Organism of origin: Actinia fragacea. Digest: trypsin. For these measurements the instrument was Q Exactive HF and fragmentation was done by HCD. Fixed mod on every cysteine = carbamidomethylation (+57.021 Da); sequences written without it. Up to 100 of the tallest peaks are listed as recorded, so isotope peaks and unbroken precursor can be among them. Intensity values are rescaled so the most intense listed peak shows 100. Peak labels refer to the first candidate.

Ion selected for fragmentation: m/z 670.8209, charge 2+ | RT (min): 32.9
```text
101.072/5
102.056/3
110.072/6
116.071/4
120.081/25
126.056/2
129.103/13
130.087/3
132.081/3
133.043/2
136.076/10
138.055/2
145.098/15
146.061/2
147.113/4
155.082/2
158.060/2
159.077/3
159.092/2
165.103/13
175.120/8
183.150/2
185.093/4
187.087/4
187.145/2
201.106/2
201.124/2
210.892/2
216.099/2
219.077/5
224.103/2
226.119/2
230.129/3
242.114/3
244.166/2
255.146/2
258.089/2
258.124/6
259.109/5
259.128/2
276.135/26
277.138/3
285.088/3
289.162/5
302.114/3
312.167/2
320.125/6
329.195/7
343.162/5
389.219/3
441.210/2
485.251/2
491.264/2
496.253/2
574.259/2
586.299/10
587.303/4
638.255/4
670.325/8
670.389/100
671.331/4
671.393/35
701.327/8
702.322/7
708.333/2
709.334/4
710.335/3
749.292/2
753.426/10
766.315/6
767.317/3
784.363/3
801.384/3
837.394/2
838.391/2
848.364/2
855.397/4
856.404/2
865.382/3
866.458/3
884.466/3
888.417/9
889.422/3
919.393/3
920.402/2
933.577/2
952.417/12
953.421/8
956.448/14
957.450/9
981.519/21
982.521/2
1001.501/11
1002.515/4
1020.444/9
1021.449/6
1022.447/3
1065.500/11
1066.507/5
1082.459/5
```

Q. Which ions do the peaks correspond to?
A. immonium Q = 101.07, immonium F = 120.08, y1 = 175.12, b2-H2O = 258.12, b2-NH3 = 259.11, b2-H2O M+1 = 259.13, b2 = 276.14, b2 M+1 = 277.14, y2 = 289.16, b3 = 389.22, y5-CH4SO = 574.26, y5 = 638.26, y6-CH4SO = 702.32, y6-NH3 = 749.29, y6 = 766.32, y6 M+1 = 767.32, y7-CH4SO = 801.38, y7-NH3 = 848.36, y7 = 865.38, y8-CH4SO = 888.42, y8-CH4SO M+1 = 889.42, y8 = 952.42, y8 M+1 = 953.42, y9-CH4SO = 1001.50, y9 = 1065.50, y9 M+1 = 1066.51

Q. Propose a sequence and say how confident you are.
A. FQLSVQSM[Oxidation]DNR
Probability correct: 99%

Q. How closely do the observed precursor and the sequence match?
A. The theoretical m/z is 670.8168, which gives an error of +6.1 ppm.